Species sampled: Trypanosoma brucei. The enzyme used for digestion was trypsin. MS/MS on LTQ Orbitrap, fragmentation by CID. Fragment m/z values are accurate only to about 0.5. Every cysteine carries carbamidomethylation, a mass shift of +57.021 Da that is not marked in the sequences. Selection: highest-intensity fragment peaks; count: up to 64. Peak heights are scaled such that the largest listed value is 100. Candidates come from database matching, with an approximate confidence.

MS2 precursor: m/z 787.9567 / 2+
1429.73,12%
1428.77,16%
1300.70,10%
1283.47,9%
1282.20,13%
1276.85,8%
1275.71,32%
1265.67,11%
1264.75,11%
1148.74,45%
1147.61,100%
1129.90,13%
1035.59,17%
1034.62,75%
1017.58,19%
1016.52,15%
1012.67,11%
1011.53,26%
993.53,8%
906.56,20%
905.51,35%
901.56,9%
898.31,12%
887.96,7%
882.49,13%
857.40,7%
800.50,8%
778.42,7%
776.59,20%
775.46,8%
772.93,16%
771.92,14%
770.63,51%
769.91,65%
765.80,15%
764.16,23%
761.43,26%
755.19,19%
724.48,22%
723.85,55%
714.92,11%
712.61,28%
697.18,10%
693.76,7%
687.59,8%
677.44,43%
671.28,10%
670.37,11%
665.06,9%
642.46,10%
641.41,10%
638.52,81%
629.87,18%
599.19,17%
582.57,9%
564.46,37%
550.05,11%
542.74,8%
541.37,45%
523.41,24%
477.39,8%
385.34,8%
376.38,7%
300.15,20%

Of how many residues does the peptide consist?
The peptide has 14 residues.

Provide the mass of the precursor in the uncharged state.
Evaluating 2 × (m/z − 1.00728) gives 1573.899 Da.

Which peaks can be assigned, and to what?
376.38: y3 | 477.39: y4 | 564.46: y5 | 677.44: y6 | 776.59: y7 | 905.51: y8 | 1034.62: y9 | 1147.61: y10 | 1275.71: y11 | 638.52: y11++ | 723.85: y13++ | 300.15: b3 | 541.37: b5 | 670.37: b6 | 1011.53: b9 | 550.05: b10++ | 1300.70: b12 | 1428.77: b13 | 1017.58: y9-NH3 | 523.41: b5-H2O | 993.53: b9-H2O | 906.56: y8 isotope | 1012.67: b9 isotope | 1035.59: y9 isotope | 1148.74: y10 isotope | 1276.85: y11 isotope | 1429.73: b13 isotope

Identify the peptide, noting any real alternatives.
(+42.01)-SGIKIEEVISTTKK
Estimated confidence: very high

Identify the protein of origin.
RuvB-like helicase (Tb04.2L9.390, Q581V4), residues 2 to 15.

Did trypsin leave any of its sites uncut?
2; cleavage was missed after K4 and K13.

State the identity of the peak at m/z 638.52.
That peak, m/z 638.52, is y11++: the last 11 residues (KIEEVISTTKK), charge 2+.